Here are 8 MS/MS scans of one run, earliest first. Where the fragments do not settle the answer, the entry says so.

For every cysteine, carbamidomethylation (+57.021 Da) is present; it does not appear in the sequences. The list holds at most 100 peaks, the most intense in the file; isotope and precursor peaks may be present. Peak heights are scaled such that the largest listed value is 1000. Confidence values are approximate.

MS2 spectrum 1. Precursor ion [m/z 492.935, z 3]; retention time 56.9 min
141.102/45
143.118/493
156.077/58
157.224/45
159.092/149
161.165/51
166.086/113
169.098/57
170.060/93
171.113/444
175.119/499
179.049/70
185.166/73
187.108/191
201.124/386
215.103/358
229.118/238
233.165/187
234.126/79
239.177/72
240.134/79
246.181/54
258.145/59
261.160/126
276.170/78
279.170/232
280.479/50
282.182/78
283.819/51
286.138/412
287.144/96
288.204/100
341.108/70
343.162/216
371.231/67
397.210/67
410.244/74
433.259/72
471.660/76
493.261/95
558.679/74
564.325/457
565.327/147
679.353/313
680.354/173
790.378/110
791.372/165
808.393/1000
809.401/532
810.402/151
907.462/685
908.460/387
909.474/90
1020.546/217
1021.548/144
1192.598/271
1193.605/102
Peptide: IGLGDLVEDNFKR selected as M+1 (99%)
Matched intensity: 72%
From protein: FGGY carbohydrate kinase domain-containing protein (MMYC01_206919, A0A175VYD3)
Interpreted peaks:
175.119  y1+
564.325  y4+
679.353  y5+
808.393  y6+
907.462  y7+
1020.546  y8+
1192.598  y10+
171.113  b2+
433.259  y3-NH3+
790.378  y6-H2O+
791.372  y6-NH3+
143.118  a2+
201.124  DL-CO internal
229.118  DL internal
276.170  FK internal
286.138  LGD internal
343.162  GLGD internal
287.144  LGD internal isotope
565.327  y4+ isotope
680.354  y5+ isotope
809.401  y6+ isotope
810.402  y6+ 2nd isotope
908.460  y7+ isotope
1021.548  y8+ isotope
1193.605  y10+ isotope

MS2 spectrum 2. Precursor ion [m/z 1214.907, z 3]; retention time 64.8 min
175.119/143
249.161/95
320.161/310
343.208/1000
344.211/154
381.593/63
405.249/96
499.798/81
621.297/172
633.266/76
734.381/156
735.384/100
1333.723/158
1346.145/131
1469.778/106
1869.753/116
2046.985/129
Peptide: VGYIGGDTADPSYQAVCSGNTGHAEATLLIYDPAR selected as M+3 (60%)
Interpreted peaks:
175.119  y1+
343.208  y3+
621.297  y5+
734.381  y6+
1469.778  y13+
1346.145  y25++
320.161  b3+
344.211  y3+ isotope
735.384  y6+ isotope

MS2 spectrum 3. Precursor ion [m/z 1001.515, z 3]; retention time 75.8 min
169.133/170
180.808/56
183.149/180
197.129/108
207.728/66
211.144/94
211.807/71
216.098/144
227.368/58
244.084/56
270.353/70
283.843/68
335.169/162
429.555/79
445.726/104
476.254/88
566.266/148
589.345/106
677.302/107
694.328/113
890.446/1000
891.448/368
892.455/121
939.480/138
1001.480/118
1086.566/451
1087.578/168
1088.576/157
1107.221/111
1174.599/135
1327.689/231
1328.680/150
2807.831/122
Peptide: TGGFLFPILHQSFTQGPSPVPVQGGGYGR selected as M+1 (90%)
Matched intensity: 73%
From protein: ATP-dependent RNA helicase DED1 (MMYC01_206606, A0A175VY85)
Interpreted peaks:
566.266  y6+
694.328  y7+
890.446  y9+
445.726  y9++
1086.566  y11+
1327.689  y14+
216.098  b3+
476.254  b5+
677.302  y7-NH3+
169.133  PV-CO internal
183.149  PI-CO internal
197.129  PV internal
211.144  PI internal
589.345  PILHQ internal
891.448  y9+ isotope
892.455  y9+ 2nd isotope
1087.578  y11+ isotope
1088.576  y11+ 2nd isotope

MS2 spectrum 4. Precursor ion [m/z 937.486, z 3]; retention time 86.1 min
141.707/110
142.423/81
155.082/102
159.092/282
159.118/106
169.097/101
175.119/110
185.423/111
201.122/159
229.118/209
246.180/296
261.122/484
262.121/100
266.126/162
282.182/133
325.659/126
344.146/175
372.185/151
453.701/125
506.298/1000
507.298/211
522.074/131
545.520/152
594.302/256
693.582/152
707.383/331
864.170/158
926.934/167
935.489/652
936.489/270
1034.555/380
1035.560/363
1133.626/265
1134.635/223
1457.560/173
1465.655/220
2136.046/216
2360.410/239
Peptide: HQTQVLLDVVVEDVTGEDVEVPYVK (90%)
Matched intensity: 63%
From protein: Ubiquitin-activating enzyme E1 1 (MMYC01_204846, A0A175W5A8)
Interpreted peaks:
246.180  y2+
506.298  y4+
266.126  b2+
594.302  b5+
707.383  b6+
935.489  b8+
1034.555  b9+
1133.626  b10+
201.122  VT internal
229.118  LD internal
261.122  PY internal
344.146  VED internal
507.298  y4+ isotope
936.489  b8+ isotope
1035.560  b9+ isotope
1134.635  b10+ isotope

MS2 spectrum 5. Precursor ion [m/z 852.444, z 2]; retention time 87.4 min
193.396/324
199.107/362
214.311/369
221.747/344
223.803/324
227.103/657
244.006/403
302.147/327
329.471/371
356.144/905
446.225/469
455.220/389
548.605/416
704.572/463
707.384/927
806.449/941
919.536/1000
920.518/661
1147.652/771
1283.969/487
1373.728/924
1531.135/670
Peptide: GWSPEEVIVYAANLR (90%)
Matched intensity: 44%
From protein: Demethylmenaquinone methyltransferase (MMYC01_209823, A0A175VRC5)
Interpreted peaks:
707.384  y6+
806.449  y7+
919.536  y8+
1147.652  y10+
1373.728  y12+
356.144  PEE internal

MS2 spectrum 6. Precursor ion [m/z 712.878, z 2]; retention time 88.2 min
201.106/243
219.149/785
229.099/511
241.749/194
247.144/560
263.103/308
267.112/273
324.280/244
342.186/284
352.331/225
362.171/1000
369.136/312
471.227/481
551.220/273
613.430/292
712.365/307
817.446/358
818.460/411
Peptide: VFDVFPMLELSK (60%)
Interpreted peaks:
817.446  y7+
247.144  b2+
362.171  b3+
219.149  a2+
201.106  PM-CO internal
229.099  PM internal
263.103  FD internal
342.186  PML internal
471.227  PMLE internal

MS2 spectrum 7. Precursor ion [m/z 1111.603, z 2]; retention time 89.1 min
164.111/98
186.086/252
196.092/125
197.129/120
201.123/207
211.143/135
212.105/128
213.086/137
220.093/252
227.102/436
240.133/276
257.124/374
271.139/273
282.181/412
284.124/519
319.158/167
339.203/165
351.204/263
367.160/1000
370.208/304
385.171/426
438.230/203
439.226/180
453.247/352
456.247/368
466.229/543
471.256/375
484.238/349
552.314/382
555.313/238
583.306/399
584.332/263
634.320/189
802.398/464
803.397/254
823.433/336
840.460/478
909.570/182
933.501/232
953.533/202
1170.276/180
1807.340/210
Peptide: NAALTVGNVLPLASVPEGTVVSN (90%)
Matched intensity: 53%
From protein: Uncharacterized protein (MMYC01_202458, A0A175WC50)
Interpreted peaks:
220.093  y2+
319.158  y3+
802.398  y8+
186.086  b2+
257.124  b3+
370.208  b4+
471.256  b5+
840.460  b9+
953.533  b10+
453.247  b5-H2O+
552.314  b6-H2O+
823.433  b9-NH3+
271.139  VGN internal
282.181  PLA internal
284.124  PEG internal
385.171  PEGT internal
484.238  PEGTV internal
583.306  PEGTVV internal
803.397  y8+ isotope

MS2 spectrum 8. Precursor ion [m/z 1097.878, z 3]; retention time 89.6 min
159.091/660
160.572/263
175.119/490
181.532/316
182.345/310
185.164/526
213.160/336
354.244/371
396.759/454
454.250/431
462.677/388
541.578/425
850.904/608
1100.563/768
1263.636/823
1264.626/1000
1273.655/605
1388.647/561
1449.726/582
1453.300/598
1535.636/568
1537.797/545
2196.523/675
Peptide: VLLTPHMGYVEEATLDAWYDQQVENLVR selected as M+2 (60%)
Interpreted peaks:
175.119  y1+
1100.563  y9+
1263.636  y10+
1449.726  y11+
213.160  b2+
185.164  a2+
159.091  imm. W

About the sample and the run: Sample organism: Madurella mycetomatis. Conditions of this sample: strain: MM55; material: mycelia; treatment: iron limitation; time: 7 days; medium: iron-deplete yeast nitrogen base with glucose and glutamine, pH 6.5; extract: SDS lysate, FASP tryptic digest. Digestion of the proteins employed trypsin. The instrument in this experiment was Q Exactive; ions were fragmented by HCD.